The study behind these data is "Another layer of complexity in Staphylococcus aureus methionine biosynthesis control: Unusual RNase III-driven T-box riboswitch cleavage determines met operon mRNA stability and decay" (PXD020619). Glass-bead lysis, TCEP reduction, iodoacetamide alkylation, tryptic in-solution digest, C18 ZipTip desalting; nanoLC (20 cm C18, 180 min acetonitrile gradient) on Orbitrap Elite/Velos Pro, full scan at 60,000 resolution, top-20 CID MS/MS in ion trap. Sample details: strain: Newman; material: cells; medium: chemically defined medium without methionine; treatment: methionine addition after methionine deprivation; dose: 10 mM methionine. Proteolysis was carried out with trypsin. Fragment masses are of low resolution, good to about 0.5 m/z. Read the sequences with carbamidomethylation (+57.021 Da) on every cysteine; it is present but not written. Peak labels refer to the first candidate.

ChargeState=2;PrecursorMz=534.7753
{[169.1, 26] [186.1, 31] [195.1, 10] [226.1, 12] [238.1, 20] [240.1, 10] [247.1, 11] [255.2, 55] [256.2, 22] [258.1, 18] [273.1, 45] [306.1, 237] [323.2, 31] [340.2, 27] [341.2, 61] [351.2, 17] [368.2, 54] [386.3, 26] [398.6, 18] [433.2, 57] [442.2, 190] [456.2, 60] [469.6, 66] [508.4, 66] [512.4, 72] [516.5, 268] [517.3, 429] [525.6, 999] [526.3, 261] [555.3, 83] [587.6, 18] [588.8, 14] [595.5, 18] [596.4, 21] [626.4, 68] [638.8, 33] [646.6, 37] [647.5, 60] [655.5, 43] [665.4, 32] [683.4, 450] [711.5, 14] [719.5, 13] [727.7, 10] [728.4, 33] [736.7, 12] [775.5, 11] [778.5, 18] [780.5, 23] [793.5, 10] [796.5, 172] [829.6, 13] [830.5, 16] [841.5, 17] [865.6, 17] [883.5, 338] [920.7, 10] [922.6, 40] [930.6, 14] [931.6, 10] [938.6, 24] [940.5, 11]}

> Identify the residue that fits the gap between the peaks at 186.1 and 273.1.
The step is 87.0; serine (S) has residue mass 87.0 and matches it.

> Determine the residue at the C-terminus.
K = lysine.

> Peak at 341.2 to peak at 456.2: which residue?
The observed gap, 115.0, agrees with the residue mass of aspartate (D), 115.0.

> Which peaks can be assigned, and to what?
[(341.2, "y3+ +GHK"), (456.2, "y4+ +D"), (555.3, "y5+ +V"), (626.4, "y6+ +A"), (683.4, "y7+ +G"), (796.5, "y8+ +L"), (883.5, "y9+ +S"), (442.2, "y9++"), (186.1, "b2+ +GQ"), (273.1, "b3+ +S"), (386.3, "b4+ +L"), (728.4, "b8+"), (922.6, "b10+ +GH"), (323.2, "y3-H2O+"), (665.4, "y7-H2O+"), (169.1, "b2-NH3+"), (255.2, "b3-H2O+"), (368.2, "b4-H2O+"), (596.4, "b7-NH3+"), (525.6, "precursor-H2O++")]

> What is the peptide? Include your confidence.
GQSLGAVDGHK (0.99)

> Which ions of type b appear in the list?
b2, b3, b4, b8 and b10.

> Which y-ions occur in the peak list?
y3, y4, y5, y6, y7, y8 and y9.

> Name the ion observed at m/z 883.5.
Assignment for m/z 883.5: y9+, i.e. the last 9 residues (SLGAVDGHK), charge 1+.

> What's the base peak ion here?
The peak at m/z 525.6 is assigned to precursor-H2O++, which represents the whole peptide after loss of water.